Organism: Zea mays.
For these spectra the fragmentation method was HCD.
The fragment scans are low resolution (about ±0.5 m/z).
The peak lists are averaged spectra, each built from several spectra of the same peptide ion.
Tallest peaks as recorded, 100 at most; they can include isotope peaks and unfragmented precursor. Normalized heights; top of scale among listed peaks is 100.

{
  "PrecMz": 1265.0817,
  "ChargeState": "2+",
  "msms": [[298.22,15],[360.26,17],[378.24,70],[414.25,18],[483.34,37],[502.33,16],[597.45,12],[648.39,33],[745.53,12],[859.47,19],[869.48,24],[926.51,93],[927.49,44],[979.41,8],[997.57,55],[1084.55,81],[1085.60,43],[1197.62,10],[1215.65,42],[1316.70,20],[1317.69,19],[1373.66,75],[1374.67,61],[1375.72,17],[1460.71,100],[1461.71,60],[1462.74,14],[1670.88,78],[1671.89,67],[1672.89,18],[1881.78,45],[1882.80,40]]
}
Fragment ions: 378.24 = y4; 869.48 = y8; 926.51 = y9 +G; 997.57 = y10 +A; 1084.55 = y11 +S; 1215.65 = y12 +M; 1316.70 = y13 +T; 1373.66 = y14 +G; 1460.71 = y15 +S; 1670.88 = y17 +PL; 1881.78 = y19 +PN; 648.39 = b6; 745.53 = b7 +P; 859.47 = b8 +N; 360.26 = y4-H2O; 979.41 = y10-H2O; 1197.62 = y12-H2O; 483.34 = b5-H2O; 927.49 = y9 13C; 1085.60 = y11 13C; 1317.69 = y13 13C; 1374.67 = y14 13C; 1461.71 = y15 13C; 1671.89 = y17 13C; 1882.80 = y19 13C
Proposed peptide: SLGQDFPNPLSGTMSAGVNYDGSSK [near certain, 99%]
Modified residues: none; Backbone bonds with an ion: 12 of 24